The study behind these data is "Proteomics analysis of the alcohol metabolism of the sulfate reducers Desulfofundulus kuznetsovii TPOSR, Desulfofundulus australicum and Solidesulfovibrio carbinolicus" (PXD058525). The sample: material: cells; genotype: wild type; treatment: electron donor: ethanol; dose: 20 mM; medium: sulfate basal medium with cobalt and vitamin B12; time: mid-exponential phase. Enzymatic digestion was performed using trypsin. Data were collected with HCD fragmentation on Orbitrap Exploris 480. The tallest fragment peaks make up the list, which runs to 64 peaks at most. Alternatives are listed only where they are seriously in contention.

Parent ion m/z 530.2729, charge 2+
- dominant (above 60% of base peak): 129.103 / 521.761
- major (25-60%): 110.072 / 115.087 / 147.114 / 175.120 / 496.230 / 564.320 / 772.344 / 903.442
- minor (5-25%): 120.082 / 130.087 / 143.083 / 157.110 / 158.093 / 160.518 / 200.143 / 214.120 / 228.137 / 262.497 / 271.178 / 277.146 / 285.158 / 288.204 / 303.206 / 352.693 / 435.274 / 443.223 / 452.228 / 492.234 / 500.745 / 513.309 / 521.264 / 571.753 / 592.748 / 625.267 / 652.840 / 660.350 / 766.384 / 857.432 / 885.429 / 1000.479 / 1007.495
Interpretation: RHSDEFLR (confidence 99%)
Elemental formula: C45H70N16O14; Explained intensity: 58%; Bonds covered: 6 of 7; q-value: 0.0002; Residues the ladder does not order: S3-D4
What each peak is: H immonium (110.072); F immonium (120.082); y1-H2O (157.110); y1-NH3 (158.093); y1 (175.120); y2-NH3 (271.178); b2-NH3 (277.146); y2 (288.204); y3 (435.274); b7++ (443.223); y7++ (452.228); b4 (496.230); parent-H2O++ (521.264); parent-NH3++ (521.761); y4 (564.320); b5 (625.267); y6 (766.384); b6 (772.344); a7 (857.432); b7 (885.429); y7 (903.442)